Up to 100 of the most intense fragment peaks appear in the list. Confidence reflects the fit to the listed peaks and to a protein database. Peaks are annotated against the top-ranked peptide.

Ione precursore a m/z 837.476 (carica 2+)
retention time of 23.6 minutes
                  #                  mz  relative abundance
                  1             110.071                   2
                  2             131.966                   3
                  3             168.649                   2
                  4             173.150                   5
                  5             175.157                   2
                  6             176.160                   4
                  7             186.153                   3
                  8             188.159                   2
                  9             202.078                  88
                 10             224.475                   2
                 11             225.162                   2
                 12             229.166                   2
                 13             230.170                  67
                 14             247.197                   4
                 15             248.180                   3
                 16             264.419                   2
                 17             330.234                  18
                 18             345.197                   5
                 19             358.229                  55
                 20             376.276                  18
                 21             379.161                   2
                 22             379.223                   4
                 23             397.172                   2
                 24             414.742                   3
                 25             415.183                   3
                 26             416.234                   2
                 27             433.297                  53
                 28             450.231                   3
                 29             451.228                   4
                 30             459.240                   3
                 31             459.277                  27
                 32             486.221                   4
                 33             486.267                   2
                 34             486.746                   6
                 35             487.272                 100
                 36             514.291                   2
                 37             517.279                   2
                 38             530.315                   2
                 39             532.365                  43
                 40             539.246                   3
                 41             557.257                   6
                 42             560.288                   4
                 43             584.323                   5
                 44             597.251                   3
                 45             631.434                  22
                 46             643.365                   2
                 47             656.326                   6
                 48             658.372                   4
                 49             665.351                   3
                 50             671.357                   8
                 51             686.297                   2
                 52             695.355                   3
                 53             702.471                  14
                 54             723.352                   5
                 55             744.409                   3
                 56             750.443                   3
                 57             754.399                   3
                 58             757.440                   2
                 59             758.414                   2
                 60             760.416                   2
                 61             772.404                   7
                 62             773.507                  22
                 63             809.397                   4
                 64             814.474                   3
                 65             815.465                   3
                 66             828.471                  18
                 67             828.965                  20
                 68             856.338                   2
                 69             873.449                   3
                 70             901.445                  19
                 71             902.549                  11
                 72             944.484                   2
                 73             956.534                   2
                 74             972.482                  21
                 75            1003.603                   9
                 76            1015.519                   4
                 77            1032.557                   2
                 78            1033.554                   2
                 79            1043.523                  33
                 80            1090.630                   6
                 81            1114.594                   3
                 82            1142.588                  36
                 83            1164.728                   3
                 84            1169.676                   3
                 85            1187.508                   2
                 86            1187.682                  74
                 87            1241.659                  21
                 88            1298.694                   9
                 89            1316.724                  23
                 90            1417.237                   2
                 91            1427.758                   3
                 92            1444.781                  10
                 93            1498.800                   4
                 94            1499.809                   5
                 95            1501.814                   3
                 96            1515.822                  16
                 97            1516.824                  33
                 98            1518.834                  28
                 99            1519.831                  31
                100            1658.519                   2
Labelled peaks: intact tag 230.170, a1 330.234, b1 358.229, y1 376.276, internal-EPST 415.183, y2 433.297, a2 459.277, internal-PSTEA 486.221, b2 487.272, y3 532.365, internal-PSTEAA 557.257, b3 584.323, y4 631.434, a4 643.365, b4 671.357, y5 702.471, a5 744.409, b5-H2O 754.399, b5 772.404, y6 773.507, precursor-H2O^2 828.471, precursor-NH3^2 828.965, a6 873.449, b6 901.445, y7 902.549, a7 944.484, b7 972.482, y8 1003.603, a8 1015.519, b8 1043.523, y9 1090.630, a9 1114.594, b9 1142.588, y10-H2O 1169.676, y10 1187.682, b10 1241.659, y11 1316.724
Ranking: {"[+229.1629]-QEPSTEAAVVGK[+229.1629]": "99%"}
Modifications: a TMT 6/10/11-plex tag on the N-terminus and a TMT 6/10/11-plex tag on K12; Stretches of unproven order: none

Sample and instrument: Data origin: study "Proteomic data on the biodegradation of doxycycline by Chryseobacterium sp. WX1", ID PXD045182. Sample: Chryseobacterium sp. P567. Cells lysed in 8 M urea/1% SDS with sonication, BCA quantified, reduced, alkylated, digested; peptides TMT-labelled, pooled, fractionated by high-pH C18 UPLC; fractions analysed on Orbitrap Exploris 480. The sample: strain: WX1; material: cells; time: 24 h; medium: doxycycline degradation medium. The protease here was trypsin. Instrument used: Orbitrap Exploris 480. Fragmentation used: HCD.